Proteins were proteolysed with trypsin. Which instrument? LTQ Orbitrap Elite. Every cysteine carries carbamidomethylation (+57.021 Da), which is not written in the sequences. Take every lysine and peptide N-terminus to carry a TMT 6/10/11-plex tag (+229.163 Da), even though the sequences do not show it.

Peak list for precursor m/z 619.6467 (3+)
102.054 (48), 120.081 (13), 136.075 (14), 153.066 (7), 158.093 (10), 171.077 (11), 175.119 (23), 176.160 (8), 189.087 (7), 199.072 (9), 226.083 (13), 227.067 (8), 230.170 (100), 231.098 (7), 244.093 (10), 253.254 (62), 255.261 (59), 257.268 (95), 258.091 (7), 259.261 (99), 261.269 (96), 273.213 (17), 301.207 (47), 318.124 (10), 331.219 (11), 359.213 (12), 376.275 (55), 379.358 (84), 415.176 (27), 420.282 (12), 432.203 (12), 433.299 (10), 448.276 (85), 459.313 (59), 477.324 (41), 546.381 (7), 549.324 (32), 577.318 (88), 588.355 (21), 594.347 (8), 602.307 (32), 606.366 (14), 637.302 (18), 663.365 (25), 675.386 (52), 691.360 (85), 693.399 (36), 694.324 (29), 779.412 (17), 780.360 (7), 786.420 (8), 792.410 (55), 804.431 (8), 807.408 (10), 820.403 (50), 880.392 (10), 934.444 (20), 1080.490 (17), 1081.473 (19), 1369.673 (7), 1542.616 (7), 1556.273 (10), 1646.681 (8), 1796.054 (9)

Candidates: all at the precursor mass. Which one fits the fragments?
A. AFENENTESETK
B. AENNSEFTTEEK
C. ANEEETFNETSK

Answer: A

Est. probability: 0.99
Marked peaks: 376.275: y1; 477.324: y2; 606.366: y3; 693.399: y4; 301.207: b1; 448.276: b2; 577.318: b3; 691.360: b4; 820.403: b5; 934.444: b6; 459.313: y2-H2O; 588.355: y3-H2O; 675.386: y4-H2O; 804.431: y5-H2O; 273.213: a1; 420.282: a2; 549.324: a3; 663.365: a4; 792.410: a5; 102.054: E immonium; 120.081: F immonium; 230.170: intact tag